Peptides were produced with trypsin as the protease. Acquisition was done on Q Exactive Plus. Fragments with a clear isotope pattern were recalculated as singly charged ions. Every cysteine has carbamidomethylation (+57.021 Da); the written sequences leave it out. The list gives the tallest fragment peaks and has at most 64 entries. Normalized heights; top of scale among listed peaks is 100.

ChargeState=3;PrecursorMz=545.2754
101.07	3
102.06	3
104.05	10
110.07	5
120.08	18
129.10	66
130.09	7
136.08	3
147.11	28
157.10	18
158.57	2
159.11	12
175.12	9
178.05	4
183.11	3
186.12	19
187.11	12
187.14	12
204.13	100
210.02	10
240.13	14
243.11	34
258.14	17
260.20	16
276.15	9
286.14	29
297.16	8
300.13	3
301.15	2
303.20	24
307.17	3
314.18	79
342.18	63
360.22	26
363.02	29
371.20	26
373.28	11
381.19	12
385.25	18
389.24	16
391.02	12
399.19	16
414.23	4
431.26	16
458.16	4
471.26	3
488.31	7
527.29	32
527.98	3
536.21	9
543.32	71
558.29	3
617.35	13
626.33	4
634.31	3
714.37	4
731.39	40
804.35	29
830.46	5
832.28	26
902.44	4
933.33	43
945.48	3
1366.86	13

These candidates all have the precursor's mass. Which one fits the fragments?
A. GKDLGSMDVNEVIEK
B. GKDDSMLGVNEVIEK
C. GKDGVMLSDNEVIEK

GKDLGSMDVNEVIEK, listed as A. Ion matches (b and y): 14 for A, 10 for B and 8 for C.

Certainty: confident
Fragment assignments: [(147.11, "y1+"), (276.15, "y2+"), (389.24, "y3+"), (488.31, "y4+"), (617.35, "y5+"), (731.39, "y6+"), (830.46, "y7+"), (945.48, "y8+"), (186.12, "b2+"), (301.15, "b3+"), (414.23, "b4+"), (471.26, "b5+"), (558.29, "b6+"), (804.35, "b8+"), (129.10, "y1-H2O+"), (130.09, "y1-NH3+"), (258.14, "y2-H2O+"), (714.37, "y6-NH3+"), (102.06, "Imm-E"), (104.05, "Imm-M")]